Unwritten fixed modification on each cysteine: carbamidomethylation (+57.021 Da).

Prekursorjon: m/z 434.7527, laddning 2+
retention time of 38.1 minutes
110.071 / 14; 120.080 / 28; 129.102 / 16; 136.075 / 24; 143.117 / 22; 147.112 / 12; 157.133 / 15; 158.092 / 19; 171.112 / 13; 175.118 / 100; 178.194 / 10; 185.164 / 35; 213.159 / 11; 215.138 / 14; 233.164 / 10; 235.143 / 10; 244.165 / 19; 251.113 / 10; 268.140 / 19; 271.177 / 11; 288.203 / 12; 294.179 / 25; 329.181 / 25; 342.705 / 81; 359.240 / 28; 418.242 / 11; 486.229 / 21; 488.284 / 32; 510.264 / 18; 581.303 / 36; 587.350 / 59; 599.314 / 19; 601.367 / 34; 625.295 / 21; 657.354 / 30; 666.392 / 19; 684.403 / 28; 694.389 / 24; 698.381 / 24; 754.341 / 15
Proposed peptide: [Gln->pyro-Glu]-QRLEALR
Conf.: 99%
Modified residues: cyclisation to pyroglutamate on the N-terminus
Theoretical neutral mass: 867.4927 Da
Error: -2.1 ppm
Share of listed intensity explained: 37%
Cleavages seen: 5 of 6
Peak labels:
158.092 y1-NH3
175.118 y1
251.113 b2-NH3
268.140 b2
271.177 y2-NH3
288.203 y2
359.240 y3
488.284 y4
510.264 b4
581.303 b5
601.367 y5
666.392 a6
694.389 b6

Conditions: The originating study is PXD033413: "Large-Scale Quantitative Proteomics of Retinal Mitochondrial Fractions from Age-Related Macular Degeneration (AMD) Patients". Source species: Homo sapiens. Sample conditions: material: retinal pigment epithelium, organelle-enriched fraction; clinical group: early AMD (Minnesota Grading System stage 2). The proteins had been digested by trypsin. What were the spectra measured on? Orbitrap Fusion Lumos.